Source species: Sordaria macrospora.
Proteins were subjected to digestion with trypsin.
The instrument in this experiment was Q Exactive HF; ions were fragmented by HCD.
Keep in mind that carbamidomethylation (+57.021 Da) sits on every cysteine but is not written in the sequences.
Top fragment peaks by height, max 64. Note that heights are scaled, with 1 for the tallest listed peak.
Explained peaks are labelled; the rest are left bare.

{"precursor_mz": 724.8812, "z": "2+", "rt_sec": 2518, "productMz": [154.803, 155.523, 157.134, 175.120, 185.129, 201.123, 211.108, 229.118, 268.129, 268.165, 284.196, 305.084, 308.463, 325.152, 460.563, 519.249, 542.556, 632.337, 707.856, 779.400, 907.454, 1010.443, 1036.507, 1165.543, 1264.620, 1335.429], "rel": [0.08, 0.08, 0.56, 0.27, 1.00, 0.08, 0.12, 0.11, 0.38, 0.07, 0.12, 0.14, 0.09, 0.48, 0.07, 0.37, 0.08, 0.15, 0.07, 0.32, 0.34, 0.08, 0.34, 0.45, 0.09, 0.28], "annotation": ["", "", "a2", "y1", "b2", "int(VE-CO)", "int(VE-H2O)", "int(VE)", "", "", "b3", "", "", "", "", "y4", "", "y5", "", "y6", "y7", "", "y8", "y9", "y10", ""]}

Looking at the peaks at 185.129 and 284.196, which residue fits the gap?
Here the gap is 99.067, a match for valine (V) with its residue mass of 99.068.

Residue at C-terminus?
Arginine [R].

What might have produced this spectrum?
ALVEEQFLTQDR - 90%